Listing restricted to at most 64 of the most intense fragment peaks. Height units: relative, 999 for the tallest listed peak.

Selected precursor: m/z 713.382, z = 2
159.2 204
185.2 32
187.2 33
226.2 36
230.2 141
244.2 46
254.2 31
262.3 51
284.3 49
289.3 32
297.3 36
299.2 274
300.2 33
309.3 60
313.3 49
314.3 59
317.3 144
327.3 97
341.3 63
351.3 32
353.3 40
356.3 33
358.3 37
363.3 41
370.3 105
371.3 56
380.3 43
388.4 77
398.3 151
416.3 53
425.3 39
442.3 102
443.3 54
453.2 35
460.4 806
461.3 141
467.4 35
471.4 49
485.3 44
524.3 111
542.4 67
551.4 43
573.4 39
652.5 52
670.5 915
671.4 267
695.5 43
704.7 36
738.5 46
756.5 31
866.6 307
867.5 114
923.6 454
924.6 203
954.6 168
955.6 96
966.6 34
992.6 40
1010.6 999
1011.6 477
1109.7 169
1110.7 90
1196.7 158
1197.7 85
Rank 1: TGASVSGPVPLPTDK, very high
Modifications: none | Calculated monoisotopic mass: 1424.7511 Da | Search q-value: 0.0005 | Measured neutral mass: 1424.749 Da | Order not shown by the fragments: T1-G2, P8-V9, D14-K15
Annotated peaks: b2 = 159.2; b3 = 230.2; y2-H2O = 244.2; y2 = 262.3; a4 = 289.3; b4-H2O = 299.2; b4 = 317.3; y3 = 363.3; a5 = 388.4; b5-H2O = 398.3; b5 = 416.3; y4-H2O = 442.3; y4 = 460.4; y4 13C = 461.3; b6-H2O = 485.3; b7-H2O = 542.4; y5 = 573.4; y6-H2O = 652.5; y6 = 670.5; y6 13C = 671.4; prec-H2O 2+ = 704.7; b9-H2O = 738.5; b9 = 756.5; y8 = 866.6; y8 13C = 867.5; y9 = 923.6; y9 13C = 924.6; b11 = 966.6; y10-H2O = 992.6; y10 = 1010.6; y10 13C = 1011.6; y11 = 1109.7; y11 13C = 1110.7; y12 = 1196.7; y12 13C = 1197.7

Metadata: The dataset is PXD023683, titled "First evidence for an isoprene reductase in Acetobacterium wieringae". Recorded for this sample: organism: enrichment culture (Acetobacterium wieringae and Comamonas sp.); material: cells; medium: H2/bicarbonate minimal medium; treatment: isoprene; time: 10 days. Digest: trypsin. Mass spectrometer Orbitrap Fusion Lumos, fragmentation HCD. Fragment m/z values are accurate only to about 0.5.